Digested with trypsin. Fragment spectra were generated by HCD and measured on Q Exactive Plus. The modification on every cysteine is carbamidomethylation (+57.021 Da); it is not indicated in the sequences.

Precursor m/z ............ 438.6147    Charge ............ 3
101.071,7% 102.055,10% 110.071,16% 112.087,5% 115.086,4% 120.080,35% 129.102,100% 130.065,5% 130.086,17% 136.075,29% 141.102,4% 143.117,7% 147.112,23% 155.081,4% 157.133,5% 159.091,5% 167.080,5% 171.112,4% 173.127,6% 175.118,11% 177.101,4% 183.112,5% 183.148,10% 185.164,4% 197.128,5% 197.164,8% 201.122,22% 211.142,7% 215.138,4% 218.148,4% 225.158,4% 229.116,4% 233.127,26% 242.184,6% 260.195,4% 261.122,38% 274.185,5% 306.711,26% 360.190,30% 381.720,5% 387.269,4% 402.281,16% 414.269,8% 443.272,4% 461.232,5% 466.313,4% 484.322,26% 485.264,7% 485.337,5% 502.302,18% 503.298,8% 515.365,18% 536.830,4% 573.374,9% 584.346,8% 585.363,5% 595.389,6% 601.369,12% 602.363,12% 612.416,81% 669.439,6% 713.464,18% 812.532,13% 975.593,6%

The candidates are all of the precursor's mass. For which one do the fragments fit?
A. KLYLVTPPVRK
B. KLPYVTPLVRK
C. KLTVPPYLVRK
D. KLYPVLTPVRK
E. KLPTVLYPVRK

B

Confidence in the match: 0.99
Peak assignments: imm. R-NH3 at 112.09, y1-H2O at 129.10, y1-NH3 at 130.09, imm. Y at 136.08, y1 at 147.11, b2-NH3 at 225.16, b2 at 242.18, y5++ at 306.71, int PYV at 360.19, y3 at 402.28, int PLVR at 466.31, b4 at 502.30, y4 at 515.37, y9++ at 536.83, a5 at 573.37, b5-NH3 at 584.35, y5-NH3 at 595.39, b5 at 601.37, y5 at 612.42, y6 at 713.46, y7 at 812.53, y8 at 975.59